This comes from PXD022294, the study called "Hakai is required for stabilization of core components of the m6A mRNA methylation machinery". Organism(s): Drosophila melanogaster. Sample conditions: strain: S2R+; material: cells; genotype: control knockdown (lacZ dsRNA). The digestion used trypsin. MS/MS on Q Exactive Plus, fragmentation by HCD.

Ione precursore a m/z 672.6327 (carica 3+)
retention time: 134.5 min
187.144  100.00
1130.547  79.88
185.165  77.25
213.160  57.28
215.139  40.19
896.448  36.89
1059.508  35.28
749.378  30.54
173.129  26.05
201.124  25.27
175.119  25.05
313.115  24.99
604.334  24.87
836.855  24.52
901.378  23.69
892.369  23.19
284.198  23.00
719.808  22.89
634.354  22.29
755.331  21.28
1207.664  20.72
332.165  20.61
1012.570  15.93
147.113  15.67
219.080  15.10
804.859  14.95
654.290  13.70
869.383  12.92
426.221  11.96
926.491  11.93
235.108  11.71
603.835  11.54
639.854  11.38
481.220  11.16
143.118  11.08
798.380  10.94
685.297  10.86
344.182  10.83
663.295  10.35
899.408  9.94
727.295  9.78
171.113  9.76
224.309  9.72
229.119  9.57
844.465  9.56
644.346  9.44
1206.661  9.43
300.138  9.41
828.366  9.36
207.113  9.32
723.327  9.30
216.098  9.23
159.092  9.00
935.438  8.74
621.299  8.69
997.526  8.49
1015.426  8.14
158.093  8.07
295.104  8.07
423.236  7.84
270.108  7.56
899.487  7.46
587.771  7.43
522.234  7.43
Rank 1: TLEYAMDQEHIM[+15.9949]DFTR (secure)
Modifications: oxidation on M12 | Intensity explained: 33% | Cleavages seen: 10 of 15 | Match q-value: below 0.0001 | Species: Drosophila melanogaster | Measured neutral mass: 2014.876 Da
Annotated peaks: 158.093 = y1-NH3; 175.119 = y1; 187.144 = a2; 215.139 = b2; 344.182 = b3; 423.236 = y3; 587.771 = y9-H2O^2; 621.299 = y5-CH4SO; 654.290 = y10^2; 685.297 = y5; 719.808 = y11^2; 723.327 = y12-CH4SO^2; 755.331 = y12^2; 798.380 = y6; 804.859 = y13-CH4SO^2; 836.855 = y13^2; 869.383 = y14-CH4SO^2; 892.369 = y14-H2O^2; 901.378 = y14^2; 935.438 = y7
Likely also present: VIAYFDGTTLSR (2+), giving 213.160 = b2; 284.198 = b3; 634.354 = y6; 749.378 = y7; 896.448 = y8; 1059.508 = y9; 1130.547 = y10